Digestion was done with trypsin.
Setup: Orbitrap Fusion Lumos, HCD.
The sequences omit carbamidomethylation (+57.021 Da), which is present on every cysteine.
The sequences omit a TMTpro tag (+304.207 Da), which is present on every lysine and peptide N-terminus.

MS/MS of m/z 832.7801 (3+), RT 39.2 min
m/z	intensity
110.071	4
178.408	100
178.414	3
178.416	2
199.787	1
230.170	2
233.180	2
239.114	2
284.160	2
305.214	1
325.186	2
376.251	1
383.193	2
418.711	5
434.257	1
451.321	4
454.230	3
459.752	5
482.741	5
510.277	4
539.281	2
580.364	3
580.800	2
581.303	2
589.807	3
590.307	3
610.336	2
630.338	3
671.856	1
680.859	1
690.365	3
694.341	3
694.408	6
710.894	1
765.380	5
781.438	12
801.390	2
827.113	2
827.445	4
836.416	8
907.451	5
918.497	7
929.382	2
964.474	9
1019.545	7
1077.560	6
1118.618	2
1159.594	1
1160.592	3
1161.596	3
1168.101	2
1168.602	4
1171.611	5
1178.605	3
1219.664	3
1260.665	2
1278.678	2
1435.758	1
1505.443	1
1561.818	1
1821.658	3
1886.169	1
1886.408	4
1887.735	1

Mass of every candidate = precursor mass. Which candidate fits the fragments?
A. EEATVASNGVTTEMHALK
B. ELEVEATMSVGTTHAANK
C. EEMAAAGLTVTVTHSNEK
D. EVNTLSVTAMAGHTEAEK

C: EEMAAAGLTVTVTHSNEK. The b and y ions that match come to 2 for A, 3 for B, 19 for C and 4 for D.

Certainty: almost certain
Fragment assignments: Imm-H at 110.071 | intact tag at 305.214 | b1 at 434.257 | y1 at 451.321 | y5++ at 459.752 | y6++ at 510.277 | y2 at 580.364 | y8++ at 610.336 | b3 at 694.341 | y3 at 694.408 | b4 at 765.380 | y4 at 781.438 | precursor-NH3+++ at 827.113 | precursor-NH3+++ 13C at 827.445 | b5 at 836.416 | b6 at 907.451 | y5 at 918.497 | b7 at 964.474 | y6 at 1019.545 | b8 at 1077.560 | y7 at 1118.618 | b9-H2O at 1160.592 | b9-H2O 13C at 1161.596 | b9 at 1178.605 | y8 at 1219.664